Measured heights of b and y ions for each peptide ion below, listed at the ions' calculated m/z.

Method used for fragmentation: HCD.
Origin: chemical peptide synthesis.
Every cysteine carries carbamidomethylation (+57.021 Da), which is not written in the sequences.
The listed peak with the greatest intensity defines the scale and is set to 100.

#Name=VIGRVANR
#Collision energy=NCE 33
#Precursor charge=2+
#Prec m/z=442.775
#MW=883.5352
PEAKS
175.119 : 100 [y1]
213.160 : 25 [b2]
289.162 : 8 [y2]
308.188 : 6 [y5²⁺]
336.699 : 16 [y6²⁺]
360.199 : 20 [y3]
393.241 : 20 [y7²⁺]
426.282 : 14 [b4]
459.267 : 31 [y4]
596.388 : 8 [b6]
672.390 : 8 [y6]
710.431 : 39 [b7]

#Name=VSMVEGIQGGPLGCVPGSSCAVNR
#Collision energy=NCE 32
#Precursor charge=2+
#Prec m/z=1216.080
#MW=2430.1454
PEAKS
175.119 : 8 [y1]
289.162 : 10 [y2]
318.148 : 7 [b3]
388.230 : 5 [y3]
546.259 : 3 [b5]
603.281 : 5 [b6]
619.298 : 5 [y5]
706.330 : 4 [y6]
844.423 : 5 [b8]
850.384 : 5 [y8]
901.445 : 4 [b9]
947.436 : 100 [y9]
1046.505 : 14 [y10]
1206.535 : 8 [y11]
1263.557 : 18 [y12]
1473.694 : 15 [y14]
1530.715 : 12 [y15]
1587.737 : 24 [y16]
1715.795 : 12 [y17]
1885.901 : 5 [y19]

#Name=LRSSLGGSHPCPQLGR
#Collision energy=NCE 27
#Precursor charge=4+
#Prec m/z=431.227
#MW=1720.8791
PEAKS
173.116 : 2 [y3²⁺]
175.119 : 8 [y1]
222.632 : 4 [b4²⁺]
232.140 : 19 [y2]
270.192 : 3 [b2]
279.174 : 1 [b5²⁺]
285.672 : 7 [y5²⁺]
345.224 : 37 [y3]
357.224 : 2 [b3]
414.213 : 6 [y7²⁺]
444.257 : 73 [b4]
448.241 : 5 [b9²⁺]
473.283 : 4 [y4]
482.743 : 6 [y8²⁺]
496.767 : 2 [b10²⁺]
526.259 : 3 [y9²⁺]
536.939 : 4 [y15³⁺]
554.769 : 16 [y10²⁺]
557.341 : 13 [b5]
570.336 : 11 [y5]
576.783 : 33 [b11²⁺]
583.280 : 100 [y11²⁺]
614.362 : 2 [b6]
625.309 : 1 [b12²⁺]
639.822 : 4 [y12²⁺]
689.338 : 13 [b13²⁺]
730.366 : 3 [y6]
758.416 : 3 [b8]
827.419 : 29 [y7]
895.474 : 6 [b9]

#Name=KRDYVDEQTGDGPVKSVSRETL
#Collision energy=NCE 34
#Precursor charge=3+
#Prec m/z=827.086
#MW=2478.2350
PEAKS
132.102 : 4 [y1]
233.150 : 4 [y2]
285.203 : 7 [b2]
389.198 : 9 [b6²⁺]
400.230 : 9 [b3]
453.719 : 6 [b7²⁺]
460.264 : 17 [y8²⁺]
509.798 : 1 [y9²⁺]
517.749 : 7 [b8²⁺]
558.325 : 12 [y10²⁺]
563.294 : 3 [b4]
568.273 : 3 [b9²⁺]
586.835 : 62 [y11²⁺]
596.783 : 1 [b10²⁺]
605.325 : 20 [y5]
644.349 : 6 [y12²⁺]
654.297 : 7 [b11²⁺]
662.362 : 12 [b5]
672.859 : 9 [y13²⁺]
682.807 : 9 [b12²⁺]
704.394 : 19 [y6]
723.383 : 7 [y14²⁺]
731.334 : 6 [b13²⁺]
777.389 : 43 [b6]
780.868 : 4 [b14²⁺]
787.413 : 3 [y15²⁺]
791.426 : 100 [y7]
844.916 : 1 [b15²⁺]
851.934 : 6 [y16²⁺]
888.432 : 4 [b16²⁺]
906.432 : 17 [b7]
909.447 : 1 [y17²⁺]
919.521 : 51 [y8]
1018.589 : 13 [y9]
1034.490 : 9 [b8]
1115.642 : 10 [y10]
1135.538 : 3 [b9]
1172.663 : 16 [y11]
1192.559 : 4 [b10]
1287.690 : 4 [y12]
1307.586 : 20 [b11]
1344.712 : 6 [y13]
1364.608 : 7 [b12]
1445.759 : 1 [y14]

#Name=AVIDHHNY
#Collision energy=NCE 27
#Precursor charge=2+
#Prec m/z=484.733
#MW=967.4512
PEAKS
171.113 : 50 [b2]
182.081 : 88 [y1]
284.197 : 5 [b3]
285.625 : 3 [y4²⁺]
296.124 : 9 [y2]
343.138 : 4 [y5²⁺]
399.680 : 66 [y6²⁺]
433.183 : 22 [y3]
449.214 : 28 [y7²⁺]
536.283 : 4 [b5]
570.242 : 89 [y4]
673.342 : 13 [b6]
685.269 : 42 [y5]
798.353 : 100 [y6]
897.421 : 3 [y7]

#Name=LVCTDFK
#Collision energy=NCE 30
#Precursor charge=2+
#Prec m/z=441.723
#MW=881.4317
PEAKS
147.113 : 8 [y1]
213.160 : 16 [b2]
294.181 : 42 [y2]
335.647 : 3 [y5²⁺]
373.190 : 3 [b3]
385.181 : 2 [y6²⁺]
409.208 : 10 [y3]
510.256 : 13 [y4]
670.286 : 100 [y5]
769.355 : 32 [y6]

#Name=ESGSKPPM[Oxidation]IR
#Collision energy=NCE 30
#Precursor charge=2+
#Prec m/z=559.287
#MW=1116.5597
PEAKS
175.119 : 8 [y1]
217.082 : 3 [b2]
315.176 : 5 [y5²⁺]
361.135 : 8 [b4]
379.223 : 5 [y6²⁺]
451.250 : 10 [y8²⁺]
489.230 : 5 [b5]
494.766 : 21 [y9²⁺]
532.291 : 8 [y4]
629.344 : 100 [y5]
757.439 : 5 [y6]
901.492 : 5 [y8]

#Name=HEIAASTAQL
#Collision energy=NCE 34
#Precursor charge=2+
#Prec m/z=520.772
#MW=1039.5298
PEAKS
132.102 : 31 [y1]
260.160 : 30 [y2]
261.637 : 10 [b5²⁺]
267.109 : 53 [b2]
305.153 : 1 [b6²⁺]
331.198 : 2 [y3]
355.677 : 2 [b7²⁺]
380.193 : 38 [b3]
451.230 : 67 [b4]
522.267 : 100 [b5]
609.299 : 35 [b6]
710.347 : 47 [b7]
781.384 : 34 [b8]
909.442 : 13 [b9]